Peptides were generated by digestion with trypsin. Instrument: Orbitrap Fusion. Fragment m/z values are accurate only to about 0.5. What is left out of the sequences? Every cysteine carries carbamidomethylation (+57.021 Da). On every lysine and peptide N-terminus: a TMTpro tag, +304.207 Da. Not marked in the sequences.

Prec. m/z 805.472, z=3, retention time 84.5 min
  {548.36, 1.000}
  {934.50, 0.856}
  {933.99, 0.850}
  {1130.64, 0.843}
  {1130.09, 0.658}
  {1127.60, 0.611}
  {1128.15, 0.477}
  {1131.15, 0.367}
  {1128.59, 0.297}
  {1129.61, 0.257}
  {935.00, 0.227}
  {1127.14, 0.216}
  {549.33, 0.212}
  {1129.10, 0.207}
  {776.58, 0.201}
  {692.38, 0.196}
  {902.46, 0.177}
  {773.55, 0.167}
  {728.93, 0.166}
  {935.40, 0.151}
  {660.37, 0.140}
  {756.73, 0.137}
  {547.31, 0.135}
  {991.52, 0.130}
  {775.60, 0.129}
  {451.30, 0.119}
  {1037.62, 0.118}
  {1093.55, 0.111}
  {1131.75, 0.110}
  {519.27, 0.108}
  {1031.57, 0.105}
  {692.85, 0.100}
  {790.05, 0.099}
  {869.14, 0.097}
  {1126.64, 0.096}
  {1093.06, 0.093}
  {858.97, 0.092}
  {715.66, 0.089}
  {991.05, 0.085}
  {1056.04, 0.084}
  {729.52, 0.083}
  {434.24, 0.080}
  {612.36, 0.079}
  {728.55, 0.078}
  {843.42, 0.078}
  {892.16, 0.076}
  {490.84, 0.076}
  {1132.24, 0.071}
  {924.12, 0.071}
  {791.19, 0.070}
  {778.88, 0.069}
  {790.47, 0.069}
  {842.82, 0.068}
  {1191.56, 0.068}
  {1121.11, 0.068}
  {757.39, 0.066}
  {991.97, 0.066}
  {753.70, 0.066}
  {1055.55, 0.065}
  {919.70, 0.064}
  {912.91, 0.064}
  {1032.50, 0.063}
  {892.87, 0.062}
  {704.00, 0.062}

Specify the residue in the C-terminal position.
K, lysine.

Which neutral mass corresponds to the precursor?
2413.394 Da; that is (m/z − 1.00728) times 3.

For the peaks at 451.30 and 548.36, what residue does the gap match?
The residue mass of proline (P) is 97.05, which matches the gap of 97.06.

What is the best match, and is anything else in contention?
1. ELLLEECWGKPK, very strong

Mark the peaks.
434.24,b1
451.30,y1
490.84,y3^2+
519.27,a2
547.31,b2
548.36,y2
549.33,y2 13C
612.36,y5^2+
660.37,b3
692.38,y6^2+
757.39,y7^2+
773.55,b4
869.14,y9-H2O^2+
902.46,b5
933.99,b10^2+
991.52,y11^2+
1031.57,b6
1032.50,b6 13C
1037.62,y4
1191.56,b7

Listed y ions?
y1, y2, y3, y4, y5, y6, y7 and y11.

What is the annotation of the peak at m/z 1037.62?
For m/z 1037.62, the assignment is y4: the last 4 residues (GKPK), charge 1+.